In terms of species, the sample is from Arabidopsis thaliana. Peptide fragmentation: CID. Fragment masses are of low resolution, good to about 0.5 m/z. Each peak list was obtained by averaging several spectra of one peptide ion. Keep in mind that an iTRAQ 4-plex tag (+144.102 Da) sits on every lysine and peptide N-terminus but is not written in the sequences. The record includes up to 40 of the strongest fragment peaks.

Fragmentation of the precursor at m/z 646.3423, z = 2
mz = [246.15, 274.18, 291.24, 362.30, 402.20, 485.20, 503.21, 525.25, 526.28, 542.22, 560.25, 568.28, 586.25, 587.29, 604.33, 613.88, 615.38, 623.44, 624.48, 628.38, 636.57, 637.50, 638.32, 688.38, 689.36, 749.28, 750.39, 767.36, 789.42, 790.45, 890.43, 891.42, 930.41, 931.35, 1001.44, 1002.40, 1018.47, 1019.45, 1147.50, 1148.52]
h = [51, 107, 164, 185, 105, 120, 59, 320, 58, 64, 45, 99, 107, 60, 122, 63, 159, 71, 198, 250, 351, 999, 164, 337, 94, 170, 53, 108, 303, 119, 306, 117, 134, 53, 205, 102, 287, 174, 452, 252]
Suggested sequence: EQTTYYAK, very strong
Formula: C53[13C]6H90N12[15N]2O18 | Calculated mass: 1290.6700 Da | Cleavages seen: 7 of 7 | Protein match: Probable mitochondrial-processing peptidase subunit beta, mitochondrial (MPPbeta, Q42290) | Protein's organism: Arabidopsis thaliana | Order not shown by the fragments: none
Peaks accounted for: 291.24: y1; 362.30: y2; 525.25: y3; 688.38: y4; 789.42: y5; 890.43: y6; 1018.47: y7; 274.18: b1; 402.20: b2; 503.21: b3; 604.33: b4; 767.36: b5; 930.41: b6; 1001.44: b7; 485.20: b3-H2O; 586.25: b4-H2O; 749.28: b5-H2O; 246.15: a1; 637.50: parent-H2O 2+; 526.28: y3 isotope; 689.36: y4 isotope; 790.45: y5 isotope; 891.42: y6 isotope; 931.35: b6 isotope; 1002.40: b7 isotope; 1019.45: y7 isotope